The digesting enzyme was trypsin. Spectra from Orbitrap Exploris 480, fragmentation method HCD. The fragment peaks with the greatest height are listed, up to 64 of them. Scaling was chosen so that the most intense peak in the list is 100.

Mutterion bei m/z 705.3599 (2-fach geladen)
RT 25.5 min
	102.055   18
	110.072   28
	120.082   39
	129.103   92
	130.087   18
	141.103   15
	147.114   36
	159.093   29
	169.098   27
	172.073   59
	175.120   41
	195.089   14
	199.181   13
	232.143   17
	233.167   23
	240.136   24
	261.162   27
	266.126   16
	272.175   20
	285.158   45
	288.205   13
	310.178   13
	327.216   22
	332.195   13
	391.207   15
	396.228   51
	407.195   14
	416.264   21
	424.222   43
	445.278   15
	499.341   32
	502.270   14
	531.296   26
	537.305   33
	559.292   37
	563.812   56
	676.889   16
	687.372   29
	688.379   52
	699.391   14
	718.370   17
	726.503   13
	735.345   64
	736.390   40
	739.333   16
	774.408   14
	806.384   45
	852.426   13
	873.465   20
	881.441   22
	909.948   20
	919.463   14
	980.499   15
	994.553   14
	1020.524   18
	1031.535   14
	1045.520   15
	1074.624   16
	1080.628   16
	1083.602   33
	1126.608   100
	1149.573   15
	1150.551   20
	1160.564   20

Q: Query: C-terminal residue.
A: That is arginine (R).

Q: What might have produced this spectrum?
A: LFETIAPQYDGR 99%

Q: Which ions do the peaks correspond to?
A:
735.35,y6
806.38,y7
175.12,y1
120.08,F immonium
261.16,b2
233.17,a2
1160.56,b10-H2O
102.06,E immonium
1020.52,y9
232.14,y2
1149.57,y10
919.46,y8

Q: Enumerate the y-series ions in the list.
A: y1, y2, y6, y7, y8, y9 and y10.